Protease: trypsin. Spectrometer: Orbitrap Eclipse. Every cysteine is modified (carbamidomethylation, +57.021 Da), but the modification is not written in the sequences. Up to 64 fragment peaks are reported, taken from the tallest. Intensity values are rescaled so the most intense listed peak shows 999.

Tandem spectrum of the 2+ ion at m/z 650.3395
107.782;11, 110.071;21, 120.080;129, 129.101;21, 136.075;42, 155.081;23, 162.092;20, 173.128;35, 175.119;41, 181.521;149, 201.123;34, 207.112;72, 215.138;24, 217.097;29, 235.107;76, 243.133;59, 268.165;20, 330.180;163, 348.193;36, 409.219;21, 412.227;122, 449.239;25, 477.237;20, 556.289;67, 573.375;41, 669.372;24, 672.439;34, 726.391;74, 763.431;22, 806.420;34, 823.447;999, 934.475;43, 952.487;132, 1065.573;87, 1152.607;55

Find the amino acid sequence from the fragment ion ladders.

The 2+ precursor ion, m/z 650.3395, has neutral mass 1298.664 Da.

y ladder, read from the C-terminal end, beginning with water plus a proton (19.018):
y1 175.119: +156.101 = R
y3 409.219: +234.100 = a gap (could be A + Y, or F + S, or H + P, in either order)
y4 556.289: +147.070 = F
y5 669.372: +113.083 = L/I
y6 726.391: +57.019 = G
y7 823.447: +97.056 = P
y8 952.487: +129.040 = E
y9 1065.573: +113.086 = L/I
y10 1152.607: +87.034 = S
From the last y ion to the intact peptide (MH+): 147.06 = F

Beginning at a proton (1.007), read the b ions from the N-terminus:
b2 235.107: +234.100 = a gap (could be A + Y, or F + S, or H + P, in either order)
b3 348.193: +113.086 = L/I
b4 477.237: +129.044 = E

What the steps support is FSLEPGLF[234.100]R; they leave the rest open. L is written for L/I.

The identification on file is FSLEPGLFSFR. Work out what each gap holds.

Gap 234.100 -> SF (234.100)
Its calculated mass is 1298.666 Da, and the precursor gives 1298.664.

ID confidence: 99%
Ions assigned: 175.119 = y1 | 409.219 = y3 | 556.289 = y4 | 669.372 = y5 | 726.391 = y6 | 823.447 = y7 | 412.227 = y7++ | 952.487 = y8 | 1065.573 = y9 | 1152.607 = y10 | 235.107 = b2 | 348.193 = b3 | 477.237 = b4 | 806.420 = y7-NH3 | 934.475 = y8-H2O | 217.097 = b2-H2O | 330.180 = b3-H2O | 207.112 = a2 | 449.239 = a4 | 155.081 = internal-PG | 173.128 = internal-SL-CO | 201.123 = internal-SL | 215.138 = internal-LE-CO | 243.133 = internal-LE | 268.165 = internal-PGL | 120.080 = immonium F